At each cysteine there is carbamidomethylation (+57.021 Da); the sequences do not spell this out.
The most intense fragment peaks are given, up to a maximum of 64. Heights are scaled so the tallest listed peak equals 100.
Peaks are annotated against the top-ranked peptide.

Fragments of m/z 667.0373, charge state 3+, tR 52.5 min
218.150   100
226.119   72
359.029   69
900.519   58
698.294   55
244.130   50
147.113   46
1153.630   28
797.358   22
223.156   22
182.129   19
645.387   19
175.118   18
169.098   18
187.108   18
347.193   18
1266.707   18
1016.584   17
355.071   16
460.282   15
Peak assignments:
147.11 → y1
187.11 → a2
218.15 → y2
347.19 → y3
460.28 → y4
645.39 → y6
1153.63 → y10
1266.71 → y11
Likeliest peptide: VDKGVAYIHEEIGKLEAK
Estimated confidence: 0.90
Other candidates: n/a
PTMs: none
Formula: C90H147N23O28
Calculated monoisotopic mass: 1998.0786 Da
Error: +5.7 ppm
Explained intensity: 37%
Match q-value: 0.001
Neutral mass: 1998.090 Da
Residues whose order the peaks leave open: V1-Y7, H9-I12, G13-K14

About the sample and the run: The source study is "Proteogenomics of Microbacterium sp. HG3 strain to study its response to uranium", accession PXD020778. The material is from Microbacterium sp. The sample: strain: HG3. Digestion was done with trypsin. Acquired on Q Exactive HF.